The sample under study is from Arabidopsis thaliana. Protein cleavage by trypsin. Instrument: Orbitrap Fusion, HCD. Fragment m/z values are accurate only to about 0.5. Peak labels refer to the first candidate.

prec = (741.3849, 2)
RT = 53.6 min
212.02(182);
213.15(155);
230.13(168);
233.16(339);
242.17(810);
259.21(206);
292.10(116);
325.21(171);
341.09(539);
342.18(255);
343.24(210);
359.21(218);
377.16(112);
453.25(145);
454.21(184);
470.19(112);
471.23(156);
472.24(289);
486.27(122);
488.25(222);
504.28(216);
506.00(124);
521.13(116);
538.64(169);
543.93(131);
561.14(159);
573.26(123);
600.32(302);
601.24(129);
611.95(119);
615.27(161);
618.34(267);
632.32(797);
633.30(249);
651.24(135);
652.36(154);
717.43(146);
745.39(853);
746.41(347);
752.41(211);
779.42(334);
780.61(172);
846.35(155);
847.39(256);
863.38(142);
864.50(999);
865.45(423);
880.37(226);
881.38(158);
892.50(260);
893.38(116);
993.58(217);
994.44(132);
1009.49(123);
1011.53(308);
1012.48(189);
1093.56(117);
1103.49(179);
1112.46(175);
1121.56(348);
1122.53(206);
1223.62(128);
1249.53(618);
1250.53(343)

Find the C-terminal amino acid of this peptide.
Threonine, i.e. T.

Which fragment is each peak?
| m/z | ion |
|---|---|
| 864.50 | y7 |
| 242.17 | b3 |
| 1249.53 | b11 |
| 865.45 | y7 isotope |
| 1121.56 | b10 |
| 1250.53 | b11 isotope |
| 233.16 | y2 |
| 1011.53 | y8 |
| 600.32 | b6-H2O |
| 618.34 | b6 |
| 847.39 | y7-NH3 |
| 1122.53 | b10 isotope |
| 1012.48 | y8 isotope |
| 454.21 | b5-NH3 |
| 1103.49 | b10-H2O |
| 1112.46 | y9 |
| 471.23 | b5 |
| 652.36 | y5 |
| 453.25 | b5-H2O |
| 601.24 | b6-H2O isotope |
| 1223.62 | y10-NH3 |
| 1093.56 | a10 |

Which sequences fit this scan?
GAIQTFPDKYQIT 0.99